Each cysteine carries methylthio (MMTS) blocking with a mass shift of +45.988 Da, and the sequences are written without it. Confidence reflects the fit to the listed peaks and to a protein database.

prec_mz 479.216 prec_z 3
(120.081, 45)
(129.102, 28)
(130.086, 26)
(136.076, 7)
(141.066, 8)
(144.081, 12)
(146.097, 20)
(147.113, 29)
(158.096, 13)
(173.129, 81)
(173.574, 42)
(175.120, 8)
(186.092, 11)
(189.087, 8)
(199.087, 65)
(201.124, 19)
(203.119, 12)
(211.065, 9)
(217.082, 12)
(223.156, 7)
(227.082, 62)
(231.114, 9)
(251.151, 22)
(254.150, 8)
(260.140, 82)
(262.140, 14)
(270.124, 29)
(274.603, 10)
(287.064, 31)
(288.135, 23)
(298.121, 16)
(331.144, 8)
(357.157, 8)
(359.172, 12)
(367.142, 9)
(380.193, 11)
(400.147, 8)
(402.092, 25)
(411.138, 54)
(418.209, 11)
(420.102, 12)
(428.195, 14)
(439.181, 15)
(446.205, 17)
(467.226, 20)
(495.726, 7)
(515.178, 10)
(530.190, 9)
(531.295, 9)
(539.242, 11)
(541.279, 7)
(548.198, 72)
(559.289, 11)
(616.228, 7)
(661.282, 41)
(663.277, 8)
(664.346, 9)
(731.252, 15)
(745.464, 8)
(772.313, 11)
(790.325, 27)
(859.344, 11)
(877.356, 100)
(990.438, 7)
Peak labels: 129.102 = y1-H2O; 130.086 = y1-NH3; 136.076 = Imm-Y; 147.113 = y1; 428.195 = b4-H2O; 439.181 = y6++; 446.205 = b4; 495.726 = y7++; 541.279 = b5-H2O; 559.289 = b5; 877.356 = y6; 990.438 = y7
Call: SSRDLICYCRK - very likely
Formula: C57H98N18O17S4; Theoretical neutral mass: 1434.6240 Da; Matched intensity: 20%; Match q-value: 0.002; Order not shown by the fragments: S1-D4, I6-R10

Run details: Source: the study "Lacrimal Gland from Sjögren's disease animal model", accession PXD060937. The sample was sourced from Mus musculus. Recorded for this sample: material: lacrimal gland; strain: NOR/LtJ (NOD-derived); health: Sjögren's disease model (dry eye); time: 38 weeks of age; extract: urea lysate, S-Trap tryptic digest. Digestion of the proteins employed trypsin. MS instrument: Orbitrap Fusion ETD | fragmentation: HCD.